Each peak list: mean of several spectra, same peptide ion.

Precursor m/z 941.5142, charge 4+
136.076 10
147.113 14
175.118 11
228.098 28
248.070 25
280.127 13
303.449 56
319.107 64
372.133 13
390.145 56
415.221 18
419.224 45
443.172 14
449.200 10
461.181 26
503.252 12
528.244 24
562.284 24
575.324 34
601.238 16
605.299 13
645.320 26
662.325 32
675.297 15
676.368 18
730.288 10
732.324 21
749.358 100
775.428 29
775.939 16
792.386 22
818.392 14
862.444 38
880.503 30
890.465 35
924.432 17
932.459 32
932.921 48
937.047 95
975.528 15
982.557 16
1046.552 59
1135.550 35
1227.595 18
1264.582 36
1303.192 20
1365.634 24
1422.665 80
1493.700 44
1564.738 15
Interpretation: KITLQNGKLNVPENPIIPYIEGDGIGVDVTPAM[+15.9949]LK
Estimated confidence: 60%
Annotated peaks: Imm-Y 136.076, y1 147.113, internal-VDVT 415.221, internal-PYIE 503.252, y5 575.324, internal-PYIEGD 675.297, y6 676.368, y7 775.428, b16 2+ 880.503, y8 890.465, b17 2+ 937.047, y10-CH4SO 982.557, y10 1046.552

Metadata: Biological source: Escherichia coli. Fragmentation by HCD.